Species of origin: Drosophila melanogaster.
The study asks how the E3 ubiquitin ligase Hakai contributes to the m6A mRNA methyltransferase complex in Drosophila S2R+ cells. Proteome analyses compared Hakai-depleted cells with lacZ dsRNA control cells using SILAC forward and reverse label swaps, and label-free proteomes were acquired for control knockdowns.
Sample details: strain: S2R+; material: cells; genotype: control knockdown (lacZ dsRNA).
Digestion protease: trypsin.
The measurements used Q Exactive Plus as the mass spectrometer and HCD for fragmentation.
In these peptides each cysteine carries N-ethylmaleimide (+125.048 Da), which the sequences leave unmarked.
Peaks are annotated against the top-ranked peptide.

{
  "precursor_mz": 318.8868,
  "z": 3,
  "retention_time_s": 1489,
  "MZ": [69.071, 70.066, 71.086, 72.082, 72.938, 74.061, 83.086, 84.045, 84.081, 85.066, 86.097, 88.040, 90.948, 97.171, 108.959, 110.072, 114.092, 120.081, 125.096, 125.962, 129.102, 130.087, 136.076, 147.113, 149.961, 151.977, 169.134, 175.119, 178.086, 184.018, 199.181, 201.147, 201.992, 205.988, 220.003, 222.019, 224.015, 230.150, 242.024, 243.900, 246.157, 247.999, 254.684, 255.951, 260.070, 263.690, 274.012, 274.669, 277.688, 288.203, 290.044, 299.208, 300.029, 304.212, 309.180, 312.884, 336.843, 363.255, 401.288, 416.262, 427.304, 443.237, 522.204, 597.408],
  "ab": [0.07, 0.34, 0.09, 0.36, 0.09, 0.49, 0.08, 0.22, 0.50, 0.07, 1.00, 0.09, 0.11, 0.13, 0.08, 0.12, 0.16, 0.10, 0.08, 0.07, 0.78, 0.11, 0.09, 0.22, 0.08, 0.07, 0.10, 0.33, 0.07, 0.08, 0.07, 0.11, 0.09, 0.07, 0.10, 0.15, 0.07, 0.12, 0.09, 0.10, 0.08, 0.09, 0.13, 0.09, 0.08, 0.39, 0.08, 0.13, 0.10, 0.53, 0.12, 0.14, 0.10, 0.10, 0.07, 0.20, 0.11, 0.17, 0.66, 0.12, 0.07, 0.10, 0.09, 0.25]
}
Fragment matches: 70.07 is imm(P), 72.08 is imm(V), 74.06 is a1, 84.08 is imm(K-NH3), 86.10 is imm(L/I), 175.12 is y1, 201.15 is y3 2+, 230.15 is b2, 277.69 is b5 2+, 288.20 is y2, 299.21 is y5 2+, 312.88 is precursor-H2O 3+, 363.26 is y6 2+, 401.29 is y3, 427.30 is y7 2+, 597.41 is y5
Likeliest peptide: TKKPVIIR
Confidence in the match: 99%
Also possible: none in contention
Modifications: none | Precursor error: -0.0 ppm | Cleavages seen: 6 of 7